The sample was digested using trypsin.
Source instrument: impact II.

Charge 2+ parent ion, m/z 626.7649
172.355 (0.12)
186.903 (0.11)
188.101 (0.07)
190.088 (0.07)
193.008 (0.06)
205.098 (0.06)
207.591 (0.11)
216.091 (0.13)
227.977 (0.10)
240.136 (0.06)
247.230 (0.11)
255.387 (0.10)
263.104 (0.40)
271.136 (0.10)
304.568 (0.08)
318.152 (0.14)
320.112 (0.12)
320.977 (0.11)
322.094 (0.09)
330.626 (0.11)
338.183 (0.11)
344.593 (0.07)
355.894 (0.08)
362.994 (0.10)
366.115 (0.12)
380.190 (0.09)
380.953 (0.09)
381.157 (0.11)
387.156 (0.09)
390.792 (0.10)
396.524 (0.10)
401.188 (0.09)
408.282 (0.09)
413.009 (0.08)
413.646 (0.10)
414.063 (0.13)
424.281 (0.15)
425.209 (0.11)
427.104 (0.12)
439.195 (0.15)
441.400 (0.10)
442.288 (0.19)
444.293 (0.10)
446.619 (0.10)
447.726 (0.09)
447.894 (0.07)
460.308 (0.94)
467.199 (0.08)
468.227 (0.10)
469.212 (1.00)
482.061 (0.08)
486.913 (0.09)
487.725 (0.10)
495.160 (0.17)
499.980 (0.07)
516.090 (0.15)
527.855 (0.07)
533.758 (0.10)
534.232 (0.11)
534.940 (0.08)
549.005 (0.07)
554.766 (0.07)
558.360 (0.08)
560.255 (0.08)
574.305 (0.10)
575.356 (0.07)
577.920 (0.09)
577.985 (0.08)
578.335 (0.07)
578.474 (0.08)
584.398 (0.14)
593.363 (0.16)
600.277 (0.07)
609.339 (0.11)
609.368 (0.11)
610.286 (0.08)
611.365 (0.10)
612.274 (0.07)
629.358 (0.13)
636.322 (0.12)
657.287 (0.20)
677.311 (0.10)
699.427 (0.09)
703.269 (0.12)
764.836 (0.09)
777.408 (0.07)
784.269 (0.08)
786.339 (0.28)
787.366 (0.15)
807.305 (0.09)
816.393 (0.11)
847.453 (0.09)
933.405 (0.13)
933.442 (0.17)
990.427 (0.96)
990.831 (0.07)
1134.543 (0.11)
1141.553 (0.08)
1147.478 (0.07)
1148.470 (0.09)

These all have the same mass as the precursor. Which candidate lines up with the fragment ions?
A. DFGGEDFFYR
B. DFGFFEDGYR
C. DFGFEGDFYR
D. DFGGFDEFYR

C: DFGFEGDFYR.

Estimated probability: 0.99
Fragment assignments: 338.183 (y2), 600.277 (y4), 657.287 (y5), 786.339 (y6), 933.405 (y7), 990.427 (y8), 263.104 (b2), 467.199 (b4), 468.227 (y3-NH3), 560.255 (y9-H2O(2+)), 439.195 (a4)